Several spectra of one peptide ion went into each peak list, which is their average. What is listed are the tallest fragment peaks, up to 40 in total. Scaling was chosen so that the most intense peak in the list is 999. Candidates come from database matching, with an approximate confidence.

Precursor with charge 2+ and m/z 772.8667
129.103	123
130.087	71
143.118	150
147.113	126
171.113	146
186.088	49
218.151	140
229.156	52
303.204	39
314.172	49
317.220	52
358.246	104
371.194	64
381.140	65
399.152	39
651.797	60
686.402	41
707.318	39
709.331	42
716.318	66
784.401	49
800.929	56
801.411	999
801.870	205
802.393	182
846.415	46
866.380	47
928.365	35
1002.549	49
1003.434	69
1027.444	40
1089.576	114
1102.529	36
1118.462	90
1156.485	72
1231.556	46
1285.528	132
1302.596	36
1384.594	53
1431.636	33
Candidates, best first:
1. AVEALDHC(+31.99)VEEVAK, strong
PTMs: dioxidation on C8 | Molecular formula: C64H105N17O25S | Monoisotopic mass: 1543.7188 Da | Matched intensity: 24% | Bonds covered: 5 of 13 | Residues the ladder does not order: A1-V2, E3-A4, L5-E11
Explained peaks:
129.103 y1-H2O
130.087 y1-NH3
143.118 a2
147.113 y1
171.113 b2
218.151 y2
314.172 EAL internal
317.220 y3
371.194 b4

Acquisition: organism=Escherichia coli. Fragmentation was carried out by HCD.